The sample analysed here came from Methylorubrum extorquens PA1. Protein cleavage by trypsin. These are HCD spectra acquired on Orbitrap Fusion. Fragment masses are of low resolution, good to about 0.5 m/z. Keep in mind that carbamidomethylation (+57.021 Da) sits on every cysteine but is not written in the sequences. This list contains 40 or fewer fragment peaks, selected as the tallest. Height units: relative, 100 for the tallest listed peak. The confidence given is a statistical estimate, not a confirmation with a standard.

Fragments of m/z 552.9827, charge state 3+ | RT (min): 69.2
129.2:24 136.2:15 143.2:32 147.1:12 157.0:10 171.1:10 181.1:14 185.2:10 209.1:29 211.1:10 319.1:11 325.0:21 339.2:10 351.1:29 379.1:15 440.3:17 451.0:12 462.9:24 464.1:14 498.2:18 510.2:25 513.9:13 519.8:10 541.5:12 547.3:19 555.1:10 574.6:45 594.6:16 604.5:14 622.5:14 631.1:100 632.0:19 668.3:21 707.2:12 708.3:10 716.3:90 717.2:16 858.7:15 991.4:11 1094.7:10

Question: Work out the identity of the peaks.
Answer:
y1 +K: 147.1
y3 +TA: 319.1
y6 +DAY: 668.3
y9 +PLL: 991.4
y10²⁺ +R: 574.6
y11²⁺ +I: 631.1
y13²⁺ +GL: 716.3
y1-H2O: 129.2
b2-H2O: 209.1
b4-H2O: 379.1
b5 or y14³⁺: 510.2
precursor-H2O³⁺: 547.3
imm(Y): 136.2

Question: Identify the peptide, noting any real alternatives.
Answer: EPGLIRPLLDAYTAK [99%]

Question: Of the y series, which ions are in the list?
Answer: y1, y3, y6, y9, y10, y11 and y13.

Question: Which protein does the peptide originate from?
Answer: Iron ABC transporter substrate-binding protein (BK022_05470, A0A1S1PBS0), residues 35 to 49 (not unique: other genes encoding it, 1).